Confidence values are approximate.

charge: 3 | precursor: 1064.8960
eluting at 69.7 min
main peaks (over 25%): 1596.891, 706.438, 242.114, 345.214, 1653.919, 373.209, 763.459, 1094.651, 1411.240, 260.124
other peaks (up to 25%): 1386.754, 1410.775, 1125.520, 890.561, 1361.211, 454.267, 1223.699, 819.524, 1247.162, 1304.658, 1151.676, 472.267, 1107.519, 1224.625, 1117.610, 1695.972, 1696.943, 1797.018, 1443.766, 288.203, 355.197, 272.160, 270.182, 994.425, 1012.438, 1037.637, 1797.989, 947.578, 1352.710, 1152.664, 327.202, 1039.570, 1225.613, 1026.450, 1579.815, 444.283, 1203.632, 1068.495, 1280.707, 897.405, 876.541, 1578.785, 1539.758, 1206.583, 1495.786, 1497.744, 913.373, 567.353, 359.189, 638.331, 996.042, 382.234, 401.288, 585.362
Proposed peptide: TTGIVLDSGDGVSH(cam)TVPIYEGFALPHAILR
Confidence: very likely, 90%
Calculated monoisotopic mass: 3191.6615 Da | Precursor mass error: +1.5 ppm | Matched intensity: 64% | Bond coverage: 22 of 29 | Protein match: Actin, indirect flight muscle (Act88F, P83967) | Position in protein: 149-178 | Taxon: Drosophila melanogaster | Stretches of unproven order: G9-D10, G11-V12, P17-I18, P25-A27, L29-R30
Assignments: 1596.89 [y14], 706.44 [y6], 242.11 [b3-H2O], 345.21 [y6-NH3++], 373.21 [b4], 1094.65 [y10], 260.12 [b3], 1386.75 [y12], 890.56 [y8], 1361.21 [y25++], 454.27 [b5-H2O], 1223.70 [y11], 819.52 [y7], 1247.16 [y23++], 1304.66 [y24++], 1117.61 [y20++], 1695.97 [y15], 1797.02 [y16], 288.20 [y2], 355.20 [b4-H2O], 272.16 [internal TGI], 270.18 [internal GIV], 1037.64 [y9], 1352.71 [y25-NH3++], 1039.57 [y18++], 1203.63 [y22++], 1578.79 [b16-H2O], 1495.79 [y28++], 1497.74 [b15], 567.35 [b6-H2O], 996.04 [y17++], 401.29 [y3], 585.36 [b6]

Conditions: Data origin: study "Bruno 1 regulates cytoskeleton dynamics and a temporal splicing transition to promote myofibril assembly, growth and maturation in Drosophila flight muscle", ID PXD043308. This one is from Drosophila melanogaster. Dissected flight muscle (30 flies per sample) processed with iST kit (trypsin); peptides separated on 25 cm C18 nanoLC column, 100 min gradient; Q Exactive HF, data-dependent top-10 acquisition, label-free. Sample details: material: flight muscle. Cleaved with trypsin. Peptides were fragmented with HCD and the spectra were recorded on Q Exactive HF.